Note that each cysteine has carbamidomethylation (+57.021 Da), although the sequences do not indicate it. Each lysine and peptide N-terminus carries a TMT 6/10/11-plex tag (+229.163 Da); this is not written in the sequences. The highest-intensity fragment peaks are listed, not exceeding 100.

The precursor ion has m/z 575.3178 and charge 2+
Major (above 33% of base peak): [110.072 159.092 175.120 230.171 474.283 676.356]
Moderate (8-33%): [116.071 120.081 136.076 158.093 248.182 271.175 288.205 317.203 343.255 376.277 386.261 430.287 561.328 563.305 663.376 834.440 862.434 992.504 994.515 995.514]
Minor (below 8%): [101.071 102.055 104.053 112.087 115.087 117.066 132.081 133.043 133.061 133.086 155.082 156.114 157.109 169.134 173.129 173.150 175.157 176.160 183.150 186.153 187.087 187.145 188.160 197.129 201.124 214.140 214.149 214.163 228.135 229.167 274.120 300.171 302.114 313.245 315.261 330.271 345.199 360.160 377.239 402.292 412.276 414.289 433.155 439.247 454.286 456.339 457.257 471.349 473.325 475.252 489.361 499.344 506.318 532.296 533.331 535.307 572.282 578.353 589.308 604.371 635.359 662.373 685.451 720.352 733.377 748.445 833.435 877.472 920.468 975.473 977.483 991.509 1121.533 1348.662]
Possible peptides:
#1 SLMDWIR | 0.99
Chemical formula: C49[13C]4H85N12[15N]O13S | Monoisotopic mass: 1148.6215 Da | Precursor error: -0.4 ppm | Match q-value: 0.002 | From protein: Cytochrome b5 reductase 4 (CYB5R4, Q7L1T6) | Position in protein: 33-39 | Organism: Homo sapiens | Precursor neutral mass: 1148.621 Da | Order not shown by the fragments: none
Assigned peaks: {"immonium M": 104.053, "immonium R-NH3": 112.087, "y1-H2O": 157.109, "y1-NH3": 158.093, "immonium W": 159.092, "y1": 175.120, "whole tag": 230.171, "y2-NH3": 271.175, "int. DW-CO": 274.120, "y2": 288.205, "int. WI": 300.171, "int. DW": 302.114, "b1": 317.203, "int. LMD": 360.160, "a2": 402.292, "b2-H2O": 412.276, "b2": 430.287, "int. MDW": 433.155, "y3-NH3": 457.257, "y3": 474.283, "a3": 533.331, "b3": 561.328, "y4-NH3": 572.282, "y4": 589.308, "b4": 676.356, "y5": 720.352, "y6": 833.435, "a5": 834.440, "b5": 862.434}

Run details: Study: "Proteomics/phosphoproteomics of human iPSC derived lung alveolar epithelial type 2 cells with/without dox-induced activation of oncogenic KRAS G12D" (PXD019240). Sample origin: Homo sapiens. Conditions of this sample: strain: iPSC line with NKX2-1 GFP and SFTPC tdTomato reporters; material: iPSC-derived alveolar epithelial type 2 cells; genotype: doxycycline-inducible KRAS G12D in AAVS1; extract: whole proteome; tmt mix: doxycycline vs vehicle. enzyme=trypsin. Measurements were performed with Q Exactive HF-X as the instrument. These are deconvoluted peaks, so an ion of higher charge, the precursor included, can appear at its 1+ m/z.